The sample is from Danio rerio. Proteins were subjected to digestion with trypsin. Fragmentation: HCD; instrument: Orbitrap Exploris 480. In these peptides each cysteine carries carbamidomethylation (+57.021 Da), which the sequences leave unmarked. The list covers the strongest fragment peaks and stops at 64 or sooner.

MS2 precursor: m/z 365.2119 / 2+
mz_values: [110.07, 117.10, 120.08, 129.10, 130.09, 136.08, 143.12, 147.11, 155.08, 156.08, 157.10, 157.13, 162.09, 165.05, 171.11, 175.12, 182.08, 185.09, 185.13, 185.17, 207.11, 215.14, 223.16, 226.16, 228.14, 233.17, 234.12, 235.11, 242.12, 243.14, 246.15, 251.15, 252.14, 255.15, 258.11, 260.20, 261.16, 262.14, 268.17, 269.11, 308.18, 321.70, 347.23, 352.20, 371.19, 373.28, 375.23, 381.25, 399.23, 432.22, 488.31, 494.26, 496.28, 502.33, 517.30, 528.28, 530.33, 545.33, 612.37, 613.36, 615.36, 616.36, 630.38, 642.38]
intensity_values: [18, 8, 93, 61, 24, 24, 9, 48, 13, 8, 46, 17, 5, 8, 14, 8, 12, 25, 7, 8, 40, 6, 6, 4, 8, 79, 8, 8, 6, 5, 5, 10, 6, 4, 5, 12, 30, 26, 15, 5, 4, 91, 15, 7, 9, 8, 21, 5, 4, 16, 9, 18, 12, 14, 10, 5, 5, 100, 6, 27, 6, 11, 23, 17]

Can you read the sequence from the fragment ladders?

Precursor (2+) at m/z 365.2119: neutral mass 728.409 Da.

With water plus a proton (19.018) as the starting point, the y ladder from the C-terminus reads:
y1 147.11: +128.09 = K
y2 262.14: +115.03 = D
y3 375.23: +113.09 = L/I
y4 488.31: +113.08 = L/I
y5 545.33: +57.02 = G
y6 642.38: +97.05 = P
How far from the last y ion to MH+? 87.04 = S

b fragments, read from the N-terminus, starting with one proton (1.007):
b2 185.09: +184.08 = a gap, perhaps P + S
b3 242.12: +57.03 = G

The matching peptide is SPGLLDK; 728.407 Da is its calculated mass. Caveat: nothing in these steps tells L from I.

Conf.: very strong, 99%
Fragment assignments: 147.11 = y1; 262.14 = y2; 375.23 = y3; 488.31 = y4; 545.33 = y5; 642.38 = y6; 321.70 = y6 2+; 185.09 = b2; 242.12 = b3; 129.10 = y1-H2O; 130.09 = y1-NH3; 157.10 = a2; 268.17 = internal PGL; 381.25 = internal PGLL; 399.23 = internal GLLD; 496.28 = internal PGLLD